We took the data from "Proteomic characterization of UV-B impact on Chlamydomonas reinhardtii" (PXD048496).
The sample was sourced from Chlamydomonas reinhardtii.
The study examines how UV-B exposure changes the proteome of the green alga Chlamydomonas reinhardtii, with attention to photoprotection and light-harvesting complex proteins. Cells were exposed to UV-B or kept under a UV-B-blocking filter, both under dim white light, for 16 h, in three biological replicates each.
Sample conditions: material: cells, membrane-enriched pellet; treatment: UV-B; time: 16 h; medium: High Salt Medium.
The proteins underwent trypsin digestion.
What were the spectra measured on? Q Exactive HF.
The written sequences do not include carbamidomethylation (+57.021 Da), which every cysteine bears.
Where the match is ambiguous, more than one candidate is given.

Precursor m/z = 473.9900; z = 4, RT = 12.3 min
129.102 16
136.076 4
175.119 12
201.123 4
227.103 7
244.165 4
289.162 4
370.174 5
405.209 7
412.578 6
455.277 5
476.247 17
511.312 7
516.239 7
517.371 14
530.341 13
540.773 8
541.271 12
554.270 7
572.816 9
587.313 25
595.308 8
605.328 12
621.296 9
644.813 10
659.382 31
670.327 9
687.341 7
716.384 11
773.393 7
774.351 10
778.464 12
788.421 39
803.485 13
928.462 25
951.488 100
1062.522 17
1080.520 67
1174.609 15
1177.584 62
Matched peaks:
mz,ion
136.076,immonium Y
175.119,y1
201.123,b2
227.103,internal-PE
289.162,y2
370.174,internal-GSQP
476.247,y7 2+
530.341,y4
540.773,y8 2+
644.813,y10-NH3 2+
659.382,y5
774.351,y13-NH3 2+
788.421,y6
951.488,y7
1062.522,y8-H2O
1177.584,y9
Call: SLKDGSQPEYEEKLNR, probability 0.99
Error: +1.8 ppm | Explained intensity: 52% | Cleavages seen: 9 of 15 | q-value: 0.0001 | Protein's organism: Chlamydomonas reinhardtii | Neutral mass: 1891.931 Da | Order not fixed by the main ion series: S1-L2, K3-Q7, K13-L14